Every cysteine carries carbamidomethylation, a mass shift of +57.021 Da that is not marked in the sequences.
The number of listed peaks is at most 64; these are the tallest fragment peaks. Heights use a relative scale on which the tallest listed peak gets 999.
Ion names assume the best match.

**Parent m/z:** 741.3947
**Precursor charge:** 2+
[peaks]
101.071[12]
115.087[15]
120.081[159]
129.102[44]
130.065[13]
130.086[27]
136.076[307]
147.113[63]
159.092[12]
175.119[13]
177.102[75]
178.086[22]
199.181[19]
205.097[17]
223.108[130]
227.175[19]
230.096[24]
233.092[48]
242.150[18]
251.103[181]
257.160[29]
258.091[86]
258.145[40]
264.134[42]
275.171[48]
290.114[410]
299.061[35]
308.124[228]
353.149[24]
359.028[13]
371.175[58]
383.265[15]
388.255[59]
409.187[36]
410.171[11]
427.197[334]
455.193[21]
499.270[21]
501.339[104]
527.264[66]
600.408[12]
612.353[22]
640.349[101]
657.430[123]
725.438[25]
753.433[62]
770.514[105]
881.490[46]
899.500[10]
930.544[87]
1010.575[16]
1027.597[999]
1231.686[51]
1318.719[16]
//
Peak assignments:
m/z 147.113: y1
m/z 275.171: y2
m/z 388.255: y3
m/z 501.339: y4
m/z 600.408: y5
m/z 657.430: y6
m/z 770.514: y7
m/z 930.544: y8
m/z 1027.597: y9
m/z 1231.686: y11
m/z 1318.719: y12
m/z 251.103: b2
m/z 308.124: b3
m/z 455.193: b4
m/z 129.102: y1-H2O
m/z 130.086: y1-NH3
m/z 257.160: y2-H2O
m/z 258.145: y2-NH3
m/z 1010.575: y9-NH3
m/z 233.092: b2-H2O
m/z 290.114: b3-H2O
m/z 223.108: a2
m/z 427.197: a4
m/z 177.102: GF-CO internal
m/z 199.181: LL-CO internal
m/z 205.097: GF internal
m/z 227.175: LL internal
m/z 230.096: PC-CO internal
m/z 242.150: LQ internal
m/z 258.091: PC internal
m/z 371.175: PCL internal
m/z 383.265: LGVL internal
m/z 527.264: PCLGV internal
m/z 640.349: PCLGVL internal
m/z 101.071: Q immonium
m/z 120.081: F immonium
m/z 136.076: Y immonium
Suggested sequence: YSGFPCLGVLLQK
Certainty: 0.99
Modifications: only the fixed ones; Elemental formula: C69H108N16O18S; Intensity explained: 91%; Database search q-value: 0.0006; Observed mass: 1480.775 Da

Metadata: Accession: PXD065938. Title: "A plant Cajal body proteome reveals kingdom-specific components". The sample was obtained from Nicotiana benthamiana. Sample details: material: leaf; extract: streptavidin-enriched biotinylated proteins; treatment: biotin labelling; method: Q Exactive HF, top7; pooled peak list. Protein cleavage by trypsin. Peaks come from MaxQuant's processed lists, in which most multiply charged fragments are given as 1+.